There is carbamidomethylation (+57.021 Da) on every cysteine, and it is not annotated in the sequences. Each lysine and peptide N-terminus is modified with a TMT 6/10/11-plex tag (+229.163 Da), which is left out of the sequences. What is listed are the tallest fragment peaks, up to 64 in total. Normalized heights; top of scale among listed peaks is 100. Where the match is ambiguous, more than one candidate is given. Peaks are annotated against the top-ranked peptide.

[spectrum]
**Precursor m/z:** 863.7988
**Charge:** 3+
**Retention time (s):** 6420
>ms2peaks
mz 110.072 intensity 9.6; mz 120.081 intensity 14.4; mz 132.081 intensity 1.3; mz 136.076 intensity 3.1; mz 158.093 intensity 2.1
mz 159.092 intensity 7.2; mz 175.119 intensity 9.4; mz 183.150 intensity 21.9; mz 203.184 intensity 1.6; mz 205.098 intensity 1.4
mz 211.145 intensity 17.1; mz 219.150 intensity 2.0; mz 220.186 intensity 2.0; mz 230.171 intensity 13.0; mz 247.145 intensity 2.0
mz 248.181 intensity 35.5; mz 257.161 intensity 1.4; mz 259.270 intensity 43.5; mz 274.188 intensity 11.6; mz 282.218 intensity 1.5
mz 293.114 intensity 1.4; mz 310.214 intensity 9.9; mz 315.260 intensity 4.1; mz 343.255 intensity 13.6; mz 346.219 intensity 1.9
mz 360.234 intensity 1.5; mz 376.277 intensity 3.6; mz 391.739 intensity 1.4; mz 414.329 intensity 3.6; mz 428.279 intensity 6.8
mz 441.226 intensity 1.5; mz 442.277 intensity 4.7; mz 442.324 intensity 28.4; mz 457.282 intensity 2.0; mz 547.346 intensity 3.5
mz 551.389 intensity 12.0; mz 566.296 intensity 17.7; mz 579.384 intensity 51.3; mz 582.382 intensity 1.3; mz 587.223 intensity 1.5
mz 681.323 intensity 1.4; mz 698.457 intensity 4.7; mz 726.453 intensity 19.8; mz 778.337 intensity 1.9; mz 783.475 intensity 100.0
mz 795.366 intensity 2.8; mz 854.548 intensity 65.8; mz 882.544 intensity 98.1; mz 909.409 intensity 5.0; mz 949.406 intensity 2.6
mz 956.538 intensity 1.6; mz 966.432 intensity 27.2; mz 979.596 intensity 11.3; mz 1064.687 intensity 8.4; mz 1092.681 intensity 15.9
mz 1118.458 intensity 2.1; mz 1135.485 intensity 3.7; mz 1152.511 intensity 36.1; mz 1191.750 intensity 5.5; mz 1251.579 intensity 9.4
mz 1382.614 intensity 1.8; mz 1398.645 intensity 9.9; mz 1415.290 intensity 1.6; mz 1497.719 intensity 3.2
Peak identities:
- 175.119: y1 +R
- 274.188: y2 +V
- 566.296: y4 +YE
- 681.323: y5 +D
- 795.366: y6 +N
- 909.409: y7 +N
- 966.432: y8 +G
- 1152.511: y9 +W
- 1251.579: y10 +V
- 1398.645: y11 +F
- 1497.719: y12 +V
- 343.255: b1 +L
- 442.324: b2 +V
- 579.384: b3 +H
- 726.453: b4 +F
- 783.475: b5 +G
- 882.544: b6 +V
- 979.596: b7 +P
- 1092.681: b8 +I
- 1191.750: b9 +V
- 158.093: y1-NH3
- 257.161: y2-NH3
- 778.337: y6-NH3
- 949.406: y8-NH3
- 1135.485: y9-NH3
- 315.260: a1
- 414.329: a2
- 551.389: a3
- 698.457: a4
- 854.548: a6
- 1064.687: a8
- 183.150: int PI-CO
- 205.098: int FG
- 211.145: int PI
- 219.150: int VF-CO
- 247.145: int VF
- 293.114: int YE
- 310.214: int VPI
- 441.226: int VHFG
- 457.282: int PIVF
- 110.072: immonium H
- 120.081: immonium F
- 136.076: immonium Y
- 159.092: immonium W
- 230.171: tag ion
Plausible peptides: {"LVHFGVPIVFVWGNNDYEVR": "very high"}
Theoretical neutral mass: 2588.3743 Da; Mass error: +0.1 ppm; Cleavages seen: 18 of 19; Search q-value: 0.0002; Observed mass: 2588.375 Da

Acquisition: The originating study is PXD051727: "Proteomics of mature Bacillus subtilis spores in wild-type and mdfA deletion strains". The sample is from Bacillus subtilis PY79. Recorded for this sample: strain: PY79; material: mature spores; extract: high pH reversed-phase peptide fraction; fraction: 8. The proteins were cleaved with trypsin. The instrument in this experiment was Orbitrap Fusion.